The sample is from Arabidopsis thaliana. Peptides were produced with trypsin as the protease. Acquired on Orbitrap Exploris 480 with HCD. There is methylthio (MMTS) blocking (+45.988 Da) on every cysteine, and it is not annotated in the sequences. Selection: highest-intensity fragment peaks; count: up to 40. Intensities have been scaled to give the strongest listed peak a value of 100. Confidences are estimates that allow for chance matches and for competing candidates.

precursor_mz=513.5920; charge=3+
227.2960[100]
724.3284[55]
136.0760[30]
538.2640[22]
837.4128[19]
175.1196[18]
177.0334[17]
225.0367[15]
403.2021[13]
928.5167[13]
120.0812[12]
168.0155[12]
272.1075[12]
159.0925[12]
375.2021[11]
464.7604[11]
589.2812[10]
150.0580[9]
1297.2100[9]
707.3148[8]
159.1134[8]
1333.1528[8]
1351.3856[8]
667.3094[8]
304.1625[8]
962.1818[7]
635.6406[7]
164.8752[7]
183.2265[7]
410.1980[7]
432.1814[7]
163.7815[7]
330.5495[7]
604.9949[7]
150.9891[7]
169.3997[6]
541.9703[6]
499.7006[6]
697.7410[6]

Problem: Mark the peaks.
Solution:
ion	m/z
y1+	175.1196
y2+	304.1625
y3+	375.2021
y4+	538.2640
y5+	667.3094
y6+	724.3284
y7+	837.4128
b4+	403.2021
b5+	589.2812
b3-H2O+	272.1075
immonium Y	136.0760
immonium W	159.0925

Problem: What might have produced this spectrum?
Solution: ASMIWIIGEYAER
Match confidence: 0.99